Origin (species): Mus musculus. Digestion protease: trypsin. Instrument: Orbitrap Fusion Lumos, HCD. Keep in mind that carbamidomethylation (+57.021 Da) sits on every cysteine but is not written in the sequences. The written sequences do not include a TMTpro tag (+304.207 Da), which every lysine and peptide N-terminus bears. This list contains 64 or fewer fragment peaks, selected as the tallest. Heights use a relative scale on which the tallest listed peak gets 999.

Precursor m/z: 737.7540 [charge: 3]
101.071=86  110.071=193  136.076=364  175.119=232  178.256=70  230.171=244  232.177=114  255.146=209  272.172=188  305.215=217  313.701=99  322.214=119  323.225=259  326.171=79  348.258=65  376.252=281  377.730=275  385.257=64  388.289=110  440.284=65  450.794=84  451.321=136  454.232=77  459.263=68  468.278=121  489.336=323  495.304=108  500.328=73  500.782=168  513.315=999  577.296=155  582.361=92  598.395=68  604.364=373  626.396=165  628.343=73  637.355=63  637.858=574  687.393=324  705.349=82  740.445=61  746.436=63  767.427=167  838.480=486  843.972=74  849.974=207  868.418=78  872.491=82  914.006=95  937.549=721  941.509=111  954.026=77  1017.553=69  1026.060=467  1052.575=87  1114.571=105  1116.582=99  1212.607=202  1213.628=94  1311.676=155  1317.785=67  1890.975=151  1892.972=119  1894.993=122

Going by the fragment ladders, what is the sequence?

The precursor ion (m/z 737.7540, charge 3+) has a neutral mass of 2210.240 Da.

y ladder from the C-terminus, baseline water + proton = 19.018:
y1 175.119: +156.101 = R
y2 272.172: +97.053 = P
y3 385.257: +113.085 = L/I
y4 513.315: +128.058 = Q
y5 628.343: +115.028 = D
y7 838.480: +210.137 = tentatively L/I + P, order unknown
y8 937.549: +99.069 = V
y9 1052.575: +115.026 = D
y10 1212.607: +160.032 = C(+57.02)
y11 1311.676: +99.069 = V
Going from the last y ion to the whole peptide (MH+): 899.57 = tentatively K(+304.21) + Y, after taking off the terminal +304.21, order unknown

So far the sequence reads (899.57 Da)VCDV(210.137 Da)DQLPR, with masses in place of the unread parts. Any L could be I.

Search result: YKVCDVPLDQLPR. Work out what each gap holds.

899.57 Da is [TMTpro]-YK[TMTpro], whose residues add up to 899.573.
210.137 Da is PL, whose residues add up to 210.137.
Peptide mass: 2210.238 Da (calculated).

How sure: 99%
Assignments:
y1	175.119
y2	272.172
y3	385.257
y4	513.315
y5	628.343
y7	838.480
y8	937.549
y9	1052.575
y10	1212.607
y11	1311.676
y12^2	872.491
b1	468.278
b2^2	450.794
b3^2	500.328
b5^2	637.858
b6^2	687.393
b9^2	849.974
b10^2	914.006
y2-NH3	255.146
y4-H2O	495.304
a1	440.284
PLD internal	326.171
PLDQ internal	454.232
imm Q	101.071
imm Y	136.076
cleaved tag	305.215